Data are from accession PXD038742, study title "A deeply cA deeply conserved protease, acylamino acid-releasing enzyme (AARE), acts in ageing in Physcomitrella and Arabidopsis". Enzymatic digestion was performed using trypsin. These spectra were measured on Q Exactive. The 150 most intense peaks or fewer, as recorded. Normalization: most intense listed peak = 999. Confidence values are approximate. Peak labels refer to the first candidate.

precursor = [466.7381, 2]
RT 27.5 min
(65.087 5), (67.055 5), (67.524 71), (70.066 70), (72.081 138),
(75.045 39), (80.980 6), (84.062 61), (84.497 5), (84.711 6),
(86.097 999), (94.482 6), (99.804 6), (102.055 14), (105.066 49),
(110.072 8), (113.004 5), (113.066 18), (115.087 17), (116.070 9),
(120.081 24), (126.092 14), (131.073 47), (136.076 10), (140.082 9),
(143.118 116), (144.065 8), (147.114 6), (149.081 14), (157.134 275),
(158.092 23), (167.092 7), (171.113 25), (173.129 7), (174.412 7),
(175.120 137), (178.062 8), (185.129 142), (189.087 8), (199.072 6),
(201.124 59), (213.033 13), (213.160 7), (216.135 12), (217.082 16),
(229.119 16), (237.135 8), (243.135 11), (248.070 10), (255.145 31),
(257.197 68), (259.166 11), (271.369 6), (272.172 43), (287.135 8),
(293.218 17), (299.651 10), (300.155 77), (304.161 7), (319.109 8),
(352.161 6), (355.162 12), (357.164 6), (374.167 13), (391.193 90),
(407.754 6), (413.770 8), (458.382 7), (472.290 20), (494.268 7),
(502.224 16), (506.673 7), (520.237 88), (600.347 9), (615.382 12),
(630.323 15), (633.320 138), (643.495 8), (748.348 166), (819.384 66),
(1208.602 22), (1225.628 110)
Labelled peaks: y1+ +R at 175.120, y2+ +E at 304.161, y3+ +S at 391.193, y4+ +E at 520.237, y5+ +I at 633.320, y6+ +D at 748.348, y7+ +A at 819.384, b2+ +IA at 185.129, b3+ +D at 300.155, y1-NH3+ at 158.092, y2-NH3+ at 287.135, y3-NH3+ at 374.167, y4-H2O+ at 502.224, a2+ at 157.134, int. ES-CO at 189.087, int. ES-H2O at 199.072, int. DI-CO at 201.124, int. ES at 217.082, int. DI at 229.119, int. IE at 243.135, immonium L/I at 86.097, immonium E at 102.055
Top hit: IADIESER [99%]
Modifications: none
Molecular formula: C38H65N11O16
Precursor error: +0.6 ppm
Bond coverage: 7 of 7
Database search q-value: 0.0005
Measured neutral mass: 931.462 Da